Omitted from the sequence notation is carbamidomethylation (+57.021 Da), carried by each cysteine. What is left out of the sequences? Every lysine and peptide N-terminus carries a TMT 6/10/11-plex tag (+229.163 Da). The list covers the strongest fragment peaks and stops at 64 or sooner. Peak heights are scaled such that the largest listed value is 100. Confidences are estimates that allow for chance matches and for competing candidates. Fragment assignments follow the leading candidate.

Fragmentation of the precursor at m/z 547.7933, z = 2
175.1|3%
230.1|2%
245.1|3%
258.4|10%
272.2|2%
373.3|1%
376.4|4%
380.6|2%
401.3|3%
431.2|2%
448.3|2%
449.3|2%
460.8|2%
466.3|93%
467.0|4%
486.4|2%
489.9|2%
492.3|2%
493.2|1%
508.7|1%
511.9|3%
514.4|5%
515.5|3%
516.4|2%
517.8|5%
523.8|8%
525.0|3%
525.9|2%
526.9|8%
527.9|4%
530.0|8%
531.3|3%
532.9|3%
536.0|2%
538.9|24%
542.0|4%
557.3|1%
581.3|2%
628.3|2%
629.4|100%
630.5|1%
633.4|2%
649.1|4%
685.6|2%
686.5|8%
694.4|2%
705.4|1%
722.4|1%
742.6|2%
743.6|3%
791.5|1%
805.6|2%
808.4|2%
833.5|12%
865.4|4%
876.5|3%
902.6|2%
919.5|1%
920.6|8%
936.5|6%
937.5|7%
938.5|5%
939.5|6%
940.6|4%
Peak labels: y1 at 175.1 | y4 at 466.3 | b2 at 401.3 | b3 at 514.4 | b4 at 629.4 | b5 at 686.5 | b6 at 833.5 | b7 at 920.6 | y2-NH3 at 245.1 | y4-H2O at 448.3 | p-H2O²⁺ at 538.9 | b4 iso1 at 630.5
Putative peptide: GNLDGFSR
Assignment confidence: 99%
Elemental formula: C44[13C]4H76N13[15N]O15; Mass error: +0.1 ppm; Explained intensity: 62%; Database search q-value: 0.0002; From protein: Synergin gamma (SYNRG, Q9UMZ2); Residues: 174-181; Taxon: Homo sapiens; Residues the ladder does not order: G1-N2

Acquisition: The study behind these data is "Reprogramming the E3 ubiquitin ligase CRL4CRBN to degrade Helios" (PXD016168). This one is from Homo sapiens. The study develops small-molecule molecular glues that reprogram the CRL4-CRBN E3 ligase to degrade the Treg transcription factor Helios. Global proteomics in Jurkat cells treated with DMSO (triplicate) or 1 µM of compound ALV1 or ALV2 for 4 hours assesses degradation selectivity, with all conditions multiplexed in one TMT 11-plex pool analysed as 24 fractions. The sample: run type: fraction series; strain: Jurkat; material: cells; health: T-cell acute lymphoblastic leukemia cell line; time: 4 hours; tmt channels: vehicle (DMSO) x3, ALV1 1 µM, ALV2 1 µM; fraction: 14. enzyme=trypsin. MS/MS on Orbitrap Fusion Lumos, fragmentation by CID. The fragment scans are low resolution (about ±0.5 m/z).